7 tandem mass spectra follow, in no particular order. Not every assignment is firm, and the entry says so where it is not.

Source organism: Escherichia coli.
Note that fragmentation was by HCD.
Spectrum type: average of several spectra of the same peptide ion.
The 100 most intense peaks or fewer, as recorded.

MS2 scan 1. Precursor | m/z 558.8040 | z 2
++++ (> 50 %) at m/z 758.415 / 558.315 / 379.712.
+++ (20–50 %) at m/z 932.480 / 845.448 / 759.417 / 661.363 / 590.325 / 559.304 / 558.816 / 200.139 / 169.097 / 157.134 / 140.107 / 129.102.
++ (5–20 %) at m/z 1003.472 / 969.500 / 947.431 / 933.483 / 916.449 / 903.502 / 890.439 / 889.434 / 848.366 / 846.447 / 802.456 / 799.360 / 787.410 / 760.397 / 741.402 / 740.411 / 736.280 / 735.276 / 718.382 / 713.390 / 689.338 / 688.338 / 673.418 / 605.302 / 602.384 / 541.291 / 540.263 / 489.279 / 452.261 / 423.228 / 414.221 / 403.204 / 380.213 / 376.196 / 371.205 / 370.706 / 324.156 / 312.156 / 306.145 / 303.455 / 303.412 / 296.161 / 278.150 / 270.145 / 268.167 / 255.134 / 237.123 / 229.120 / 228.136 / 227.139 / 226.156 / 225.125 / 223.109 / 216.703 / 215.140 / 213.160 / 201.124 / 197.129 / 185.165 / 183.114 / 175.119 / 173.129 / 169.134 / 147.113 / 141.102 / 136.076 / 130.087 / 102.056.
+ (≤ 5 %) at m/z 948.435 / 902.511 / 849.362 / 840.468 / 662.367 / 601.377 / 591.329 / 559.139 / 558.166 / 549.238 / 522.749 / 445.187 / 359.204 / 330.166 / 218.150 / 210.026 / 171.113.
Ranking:
* [Propionamide]-LSSPATLNSR [firm]
Explained intensity: 37%; Order not fixed by the main ion series: N8-S9
Annotated peaks: 175.119 = y1; 376.196 = y3; 489.279 = y4; 590.325 = y5; 661.363 = y6; 758.415 = y7; 379.712 = y7++; 845.448 = y8; 423.228 = y8++; 932.480 = y9; 740.411 = y7-H2O; 370.706 = y7-H2O++; 414.221 = y8-H2O++; 157.134 = a1; 270.145 = internal PAT; 371.205 = y7-H2O++ isotope; 380.213 = y7++ isotope; 591.329 = y5 isotope; 662.367 = y6 isotope; 759.417 = y7 isotope; 846.447 = y8 isotope; 933.483 = y9 isotope

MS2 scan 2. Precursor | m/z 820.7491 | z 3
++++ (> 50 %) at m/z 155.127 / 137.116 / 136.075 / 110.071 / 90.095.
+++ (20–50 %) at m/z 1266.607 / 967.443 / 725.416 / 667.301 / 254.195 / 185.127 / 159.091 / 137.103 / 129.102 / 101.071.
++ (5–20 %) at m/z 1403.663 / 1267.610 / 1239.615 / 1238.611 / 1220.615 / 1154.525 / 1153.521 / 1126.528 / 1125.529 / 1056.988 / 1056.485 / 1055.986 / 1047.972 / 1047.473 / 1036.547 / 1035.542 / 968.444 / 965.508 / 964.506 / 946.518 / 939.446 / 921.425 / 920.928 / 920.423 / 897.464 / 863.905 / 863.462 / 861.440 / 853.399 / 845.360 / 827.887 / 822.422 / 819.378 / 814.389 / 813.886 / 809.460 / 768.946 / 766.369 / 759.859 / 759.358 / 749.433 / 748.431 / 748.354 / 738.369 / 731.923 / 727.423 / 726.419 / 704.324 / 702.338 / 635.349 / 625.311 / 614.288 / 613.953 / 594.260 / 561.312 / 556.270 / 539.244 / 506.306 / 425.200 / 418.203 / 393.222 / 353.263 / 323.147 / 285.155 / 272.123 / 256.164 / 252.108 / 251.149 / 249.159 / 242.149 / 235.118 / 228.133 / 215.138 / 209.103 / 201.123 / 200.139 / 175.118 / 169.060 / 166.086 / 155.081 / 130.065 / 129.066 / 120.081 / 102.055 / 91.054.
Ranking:
* VM[Oxidation]IHQPLGGYQGQATDIEIHAR[Label:13C(6)15N(4)] [good]
Explained intensity: 23%; Protein: ATP-dependent Clp protease proteolytic subunit (clpP, P0A6G7); Order not fixed by the main ion series: V1-Q5, P6-Q11, G12-Q13
Annotated peaks: 185.127 = y1; 256.164 = y2; 393.222 = y3; 506.306 = y4; 635.349 = y5; 748.431 = y6; 863.462 = y7; 964.506 = y8; 1035.542 = y9; 1220.615 = y11; 625.311 = b5; 561.312 = b5-CH4SO; 228.133 = internal LGG; 101.071 = imm Q; 102.055 = imm E; 110.071 = imm H; 136.075 = imm Y; 749.433 = y6 isotope; 965.508 = y8 isotope; 1036.547 = y9 isotope

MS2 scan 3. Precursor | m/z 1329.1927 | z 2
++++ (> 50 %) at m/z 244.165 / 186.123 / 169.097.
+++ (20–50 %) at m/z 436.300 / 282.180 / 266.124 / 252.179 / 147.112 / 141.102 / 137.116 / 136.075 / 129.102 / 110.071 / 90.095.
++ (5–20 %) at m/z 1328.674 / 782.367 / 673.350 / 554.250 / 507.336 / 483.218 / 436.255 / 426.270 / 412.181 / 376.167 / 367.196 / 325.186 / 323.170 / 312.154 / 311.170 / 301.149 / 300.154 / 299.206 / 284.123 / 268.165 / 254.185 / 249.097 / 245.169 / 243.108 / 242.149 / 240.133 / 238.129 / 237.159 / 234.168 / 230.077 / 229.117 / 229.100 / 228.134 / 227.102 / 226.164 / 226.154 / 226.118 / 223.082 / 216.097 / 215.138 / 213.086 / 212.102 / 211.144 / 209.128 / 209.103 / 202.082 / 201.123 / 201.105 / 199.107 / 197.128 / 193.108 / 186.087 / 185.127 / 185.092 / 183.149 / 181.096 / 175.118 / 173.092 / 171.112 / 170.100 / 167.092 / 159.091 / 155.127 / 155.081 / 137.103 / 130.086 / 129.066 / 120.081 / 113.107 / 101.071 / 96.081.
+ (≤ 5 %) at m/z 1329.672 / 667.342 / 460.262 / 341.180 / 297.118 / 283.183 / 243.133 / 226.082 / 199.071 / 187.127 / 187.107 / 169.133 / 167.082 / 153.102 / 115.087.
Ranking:
* ATLK[Carbamidomethyl]PEGQAALDQLYSQLSNLDPK [speculative]
* ATLKPEGQAALD[Carbamidomethyl]QLYSQLSNLDPK [speculative]
* ATLKPE[Carbamidomethyl]GQAALDQLYSQLSNLDPK [speculative]
Too few site-determining ions to place the modification firmly.
Annotated peaks, taking the likeliest candidate: 147.112 = y1; 244.165 = y2; 673.350 = y6; 173.092 = b2; 129.102 = y1-H2O; 130.086 = y1-NH3; 226.154 = y2-H2O; 341.180 = y3-H2O; 155.081 = b2-H2O; 268.165 = b3-H2O; 101.071 = imm Q; 136.075 = imm Y; 245.169 = y2 isotope

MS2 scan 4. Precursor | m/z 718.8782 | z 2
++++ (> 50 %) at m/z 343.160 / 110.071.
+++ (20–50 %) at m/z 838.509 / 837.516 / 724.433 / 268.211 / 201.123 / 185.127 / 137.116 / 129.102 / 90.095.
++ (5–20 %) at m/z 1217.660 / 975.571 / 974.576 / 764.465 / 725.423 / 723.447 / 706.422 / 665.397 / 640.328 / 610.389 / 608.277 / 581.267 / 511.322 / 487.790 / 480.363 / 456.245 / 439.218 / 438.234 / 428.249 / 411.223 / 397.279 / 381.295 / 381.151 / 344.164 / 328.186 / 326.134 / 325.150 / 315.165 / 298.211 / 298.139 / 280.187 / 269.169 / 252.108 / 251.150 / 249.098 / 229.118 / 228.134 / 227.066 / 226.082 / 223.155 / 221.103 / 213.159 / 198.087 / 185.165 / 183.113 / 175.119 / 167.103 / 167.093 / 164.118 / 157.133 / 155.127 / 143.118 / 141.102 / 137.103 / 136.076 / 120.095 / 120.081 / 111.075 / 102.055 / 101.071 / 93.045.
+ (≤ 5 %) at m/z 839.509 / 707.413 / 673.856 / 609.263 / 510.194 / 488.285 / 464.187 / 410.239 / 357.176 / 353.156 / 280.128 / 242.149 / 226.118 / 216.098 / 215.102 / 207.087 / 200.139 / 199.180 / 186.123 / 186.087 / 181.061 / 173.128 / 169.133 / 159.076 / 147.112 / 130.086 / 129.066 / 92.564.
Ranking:
* VEGGQ[Deamidated]HLN[Deamidated]VNVLR [tentative]
* VEGGQ[Deamidated]HLNVN[Deamidated]VLR [speculative]
* VEGGQHLN[Deamidated]VN[Deamidated]VLR [speculative]
Too few site-determining ions to place the modification firmly.
Protein: Autonomous glycyl radical cofactor (grcA, P68066)
Annotated peaks, taking the likeliest candidate: 175.119 = y1; 229.118 = b2; 343.160 = b4; 609.263 = b6; 325.150 = b4-H2O; 353.156 = b7-NH3++; 201.123 = a2; 315.165 = a4; 581.267 = a6; 328.186 = internal LN[Deamidated]V; 381.151 = internal GGQ[Deamidated]H; 102.055 = imm E; 110.071 = imm H; 111.075 = imm H isotope; 344.164 = b4 isotope

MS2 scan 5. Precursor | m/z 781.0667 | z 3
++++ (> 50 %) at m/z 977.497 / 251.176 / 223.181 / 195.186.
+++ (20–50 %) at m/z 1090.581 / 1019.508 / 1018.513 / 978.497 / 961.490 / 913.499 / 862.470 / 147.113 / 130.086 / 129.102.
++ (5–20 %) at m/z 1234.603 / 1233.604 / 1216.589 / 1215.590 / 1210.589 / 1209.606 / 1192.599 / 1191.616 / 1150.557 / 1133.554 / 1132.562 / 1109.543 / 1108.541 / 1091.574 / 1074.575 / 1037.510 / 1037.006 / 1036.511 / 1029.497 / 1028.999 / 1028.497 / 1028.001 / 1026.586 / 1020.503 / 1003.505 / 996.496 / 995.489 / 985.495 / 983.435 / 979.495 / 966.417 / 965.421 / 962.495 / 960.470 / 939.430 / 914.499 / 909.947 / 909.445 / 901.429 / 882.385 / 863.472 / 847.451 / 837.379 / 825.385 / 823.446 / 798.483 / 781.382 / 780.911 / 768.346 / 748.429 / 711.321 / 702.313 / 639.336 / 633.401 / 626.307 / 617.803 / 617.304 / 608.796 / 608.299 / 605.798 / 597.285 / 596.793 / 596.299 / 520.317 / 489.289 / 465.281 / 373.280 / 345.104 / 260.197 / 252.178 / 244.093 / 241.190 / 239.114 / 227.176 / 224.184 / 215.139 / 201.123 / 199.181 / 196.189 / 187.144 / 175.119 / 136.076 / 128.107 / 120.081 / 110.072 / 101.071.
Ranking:
* IITHPNFNGNT[Acetyl]LDNDIM[Oxidation]LIK [firm]
Explained intensity: 33%; Order not fixed by the main ion series: T3-H4, P5-F7, N8-T11
Annotated peaks: 147.113 = y1; 260.197 = y2; 373.280 = y3; 187.144 = y3++; 520.317 = y4; 633.401 = y5; 748.429 = y6; 862.470 = y7; 977.497 = y8; 1090.581 = y9; 227.176 = b2; 465.281 = b4; 823.446 = b7; 626.307 = b11++; 129.102 = y1-H2O; 130.086 = y1-NH3; 798.483 = y7-CH4SO; 913.499 = y8-CH4SO; 960.470 = y8-NH3; 1026.586 = y9-CH4SO; 199.181 = a2; 345.104 = internal DND; 110.072 = imm H; 120.081 = imm F; 863.472 = y7 isotope; 914.499 = y8-CH4SO isotope; 978.497 = y8 isotope; 979.495 = y8 2nd isotope; 1091.574 = y9 isotope

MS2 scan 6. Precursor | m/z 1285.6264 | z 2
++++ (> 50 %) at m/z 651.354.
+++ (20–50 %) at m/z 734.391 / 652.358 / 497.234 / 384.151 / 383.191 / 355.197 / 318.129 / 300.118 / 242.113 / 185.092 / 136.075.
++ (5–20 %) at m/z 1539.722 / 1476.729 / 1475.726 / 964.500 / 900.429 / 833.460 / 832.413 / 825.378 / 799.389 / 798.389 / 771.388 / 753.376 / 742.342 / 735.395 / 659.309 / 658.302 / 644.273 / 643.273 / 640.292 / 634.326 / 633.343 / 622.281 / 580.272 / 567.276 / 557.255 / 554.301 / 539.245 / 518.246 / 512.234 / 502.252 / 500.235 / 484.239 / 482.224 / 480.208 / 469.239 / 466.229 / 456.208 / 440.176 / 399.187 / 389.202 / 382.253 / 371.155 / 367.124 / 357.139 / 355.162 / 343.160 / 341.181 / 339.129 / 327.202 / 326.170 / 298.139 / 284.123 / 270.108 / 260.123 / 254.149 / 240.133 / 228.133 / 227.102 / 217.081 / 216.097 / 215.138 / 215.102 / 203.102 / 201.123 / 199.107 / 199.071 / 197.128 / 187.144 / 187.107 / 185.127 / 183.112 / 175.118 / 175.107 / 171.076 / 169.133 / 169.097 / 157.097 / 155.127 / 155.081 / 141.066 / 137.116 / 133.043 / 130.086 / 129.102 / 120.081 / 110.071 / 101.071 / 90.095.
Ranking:
* TTDVTGTIELPEGVEMVM[Oxidation]PGDNIK[Label:13C(6)15N(2)] [fair]
* TTDVTGTIELPEGVEM[Oxidation]VMPGDNIK[Label:13C(6)15N(2)] [speculative]
Too few site-determining ions to place the modification firmly.
Annotated peaks, taking the likeliest candidate: 155.127 = y1; 382.253 = y3; 554.301 = y5; 651.354 = y6; 798.389 = y7; 1539.722 = y14; 203.102 = b2; 318.129 = b3; 518.246 = b5; 137.116 = y1-H2O; 633.343 = y6-H2O; 634.326 = y6-NH3; 734.391 = y7-CH4SO; 833.460 = y8-CH4SO; 964.500 = y9-CH4SO; 1475.726 = y14-CH4SO; 185.092 = b2-H2O; 300.118 = b3-H2O; 399.187 = b4-H2O; 500.235 = b5-H2O; 557.255 = b6-H2O; 658.302 = b7-H2O; 771.388 = b8-H2O; 900.429 = b9-H2O; 175.107 = a2; 242.113 = internal TGT-H2O; 260.123 = internal TGT; 270.108 = internal PGD; 284.123 = internal PEG; 343.160 = internal DNI; 383.191 = internal PEGV; 384.151 = internal PGDN; 497.234 = internal PGDNI; 512.234 = internal PEGVE; 643.273 = internal PEGVEM; 644.273 = internal PEGVEM isotope; 652.358 = y6 isotope; 659.309 = b7-H2O isotope; 735.395 = y7-CH4SO isotope; 799.389 = y7 isotope; 1476.729 = y14-CH4SO isotope

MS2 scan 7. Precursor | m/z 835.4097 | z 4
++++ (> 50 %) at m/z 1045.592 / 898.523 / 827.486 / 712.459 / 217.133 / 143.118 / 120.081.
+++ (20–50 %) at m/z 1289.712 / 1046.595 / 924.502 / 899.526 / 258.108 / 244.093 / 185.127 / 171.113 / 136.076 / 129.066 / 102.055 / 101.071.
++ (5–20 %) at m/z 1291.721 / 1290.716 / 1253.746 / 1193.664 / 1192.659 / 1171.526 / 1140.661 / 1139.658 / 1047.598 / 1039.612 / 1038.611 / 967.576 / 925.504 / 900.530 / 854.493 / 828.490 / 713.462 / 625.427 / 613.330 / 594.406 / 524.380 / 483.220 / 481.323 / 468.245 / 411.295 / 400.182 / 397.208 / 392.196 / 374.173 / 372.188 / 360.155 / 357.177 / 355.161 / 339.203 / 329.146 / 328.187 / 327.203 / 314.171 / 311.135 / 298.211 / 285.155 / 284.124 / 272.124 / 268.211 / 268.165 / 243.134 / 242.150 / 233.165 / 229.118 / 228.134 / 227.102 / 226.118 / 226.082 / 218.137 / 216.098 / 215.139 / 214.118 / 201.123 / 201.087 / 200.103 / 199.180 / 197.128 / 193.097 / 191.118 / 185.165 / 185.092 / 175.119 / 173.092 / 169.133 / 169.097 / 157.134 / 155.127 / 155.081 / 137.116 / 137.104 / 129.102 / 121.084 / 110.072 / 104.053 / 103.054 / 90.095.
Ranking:
* GINESDMVLM[Oxidation]PDAST[Acetyl]AVIDPFFADSTLIIR[Acetyl] [speculative]
* GINESDM[Oxidation]VLMPDAST[Acetyl]AVIDPFFADSTLIIR[Acetyl] [speculative]
Too few site-determining ions to place the modification firmly.
Annotated peaks, taking the likeliest candidate: 217.133 = y1; 171.113 = b2; 285.155 = b3; 200.103 = y1-NH3; 483.220 = b5-H2O; 143.118 = a2; 102.055 = imm E; 104.053 = imm M; 120.081 = imm F; 121.084 = imm F isotope; 218.137 = y1 isotope